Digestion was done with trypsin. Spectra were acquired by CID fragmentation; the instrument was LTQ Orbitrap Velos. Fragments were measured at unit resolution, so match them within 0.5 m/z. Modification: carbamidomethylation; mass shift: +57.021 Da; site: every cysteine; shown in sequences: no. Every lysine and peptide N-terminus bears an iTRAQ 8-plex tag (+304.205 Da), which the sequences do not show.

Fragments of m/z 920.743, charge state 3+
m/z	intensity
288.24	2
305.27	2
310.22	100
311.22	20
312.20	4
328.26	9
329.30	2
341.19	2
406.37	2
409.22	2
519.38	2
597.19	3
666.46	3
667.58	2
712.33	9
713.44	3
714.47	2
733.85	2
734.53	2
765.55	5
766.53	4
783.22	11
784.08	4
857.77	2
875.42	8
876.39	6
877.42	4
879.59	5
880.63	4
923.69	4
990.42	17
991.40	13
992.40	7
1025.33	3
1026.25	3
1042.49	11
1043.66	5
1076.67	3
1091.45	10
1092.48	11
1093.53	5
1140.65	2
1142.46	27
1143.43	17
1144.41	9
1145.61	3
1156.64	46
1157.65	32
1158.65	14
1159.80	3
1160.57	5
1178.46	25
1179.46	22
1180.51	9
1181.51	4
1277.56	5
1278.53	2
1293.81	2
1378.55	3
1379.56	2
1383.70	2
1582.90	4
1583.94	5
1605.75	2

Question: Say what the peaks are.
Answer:
- b1, 406.37
- b2, 519.38
- y4, 597.19
- b3, 666.46
- y5, 712.33
- y5 iso1, 713.44
- b4, 765.55
- b11-H2O++, 783.22
- y6, 875.42
- b5, 879.59
- b5 iso1, 880.63
- y7, 990.42
- y7 iso1, 991.40
- b6, 1042.49
- b6 iso1, 1043.66
- y8, 1091.45
- b7, 1156.64
- b7 iso1, 1157.65
- y9, 1178.46
- y9 iso1, 1179.46
- y10, 1277.56
- y10 iso1, 1278.53
- b19++, 1293.81
- y11, 1378.55
- y11 iso1, 1379.56
- b11, 1582.90

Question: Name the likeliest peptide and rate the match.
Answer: TIM[Oxidation]VNYNPETVSTDYDM[Oxidation]CDR
How sure: 0.99

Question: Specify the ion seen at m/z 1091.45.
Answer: m/z 1091.45, ion y8, the last 8 residues (TDYDMCDR), charge 1+.

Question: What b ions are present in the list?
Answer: b1, b2, b3, b4, b5, b6, b7, b11 and b19.